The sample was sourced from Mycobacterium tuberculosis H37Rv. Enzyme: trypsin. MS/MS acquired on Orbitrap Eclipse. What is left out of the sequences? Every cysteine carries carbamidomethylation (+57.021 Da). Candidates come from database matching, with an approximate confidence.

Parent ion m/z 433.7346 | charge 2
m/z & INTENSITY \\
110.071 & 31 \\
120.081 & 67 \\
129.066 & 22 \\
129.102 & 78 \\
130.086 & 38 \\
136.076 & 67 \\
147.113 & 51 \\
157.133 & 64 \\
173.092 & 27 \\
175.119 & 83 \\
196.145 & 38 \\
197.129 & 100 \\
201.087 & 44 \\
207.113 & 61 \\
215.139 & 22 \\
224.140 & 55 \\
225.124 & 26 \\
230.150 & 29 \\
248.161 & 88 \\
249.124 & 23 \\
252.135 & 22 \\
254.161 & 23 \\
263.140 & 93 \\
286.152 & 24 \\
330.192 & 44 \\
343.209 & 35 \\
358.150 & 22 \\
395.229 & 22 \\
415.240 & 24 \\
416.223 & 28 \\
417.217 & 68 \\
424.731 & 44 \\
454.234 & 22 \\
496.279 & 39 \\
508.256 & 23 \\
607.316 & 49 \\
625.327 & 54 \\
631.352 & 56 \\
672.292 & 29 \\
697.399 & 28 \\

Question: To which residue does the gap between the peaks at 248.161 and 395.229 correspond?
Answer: A difference of 147.068 is observed; it matches phenylalanine (F), residue mass 147.068.

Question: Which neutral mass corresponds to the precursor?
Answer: The m/z less the proton mass (1.00728), all multiplied by 2, is 865.455 Da.

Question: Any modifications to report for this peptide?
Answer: No, nothing to report.

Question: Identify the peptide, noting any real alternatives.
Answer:
  QLETFTK	99%

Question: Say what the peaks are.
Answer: y1 147.11; y2 248.16; y3 395.23; y4 496.28; y1-H2O 129.10; y1-NH3 130.09; y2-H2O 230.15; b2-H2O 224.14; b2-NH3 225.12; b4-H2O 454.23; precursor-H2O²⁺ 424.73; imm(F) 120.08

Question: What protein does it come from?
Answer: Uncharacterized HTH-type transcriptional regulator Rv2912c (Rv2912c, P9WMC7), residues 70 to 76.

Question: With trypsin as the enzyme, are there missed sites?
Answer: It has none.

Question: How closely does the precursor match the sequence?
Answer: The calculated m/z comes out at 433.7345, for an error of +0.1 ppm.

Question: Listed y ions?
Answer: y1, y2, y3 and y4.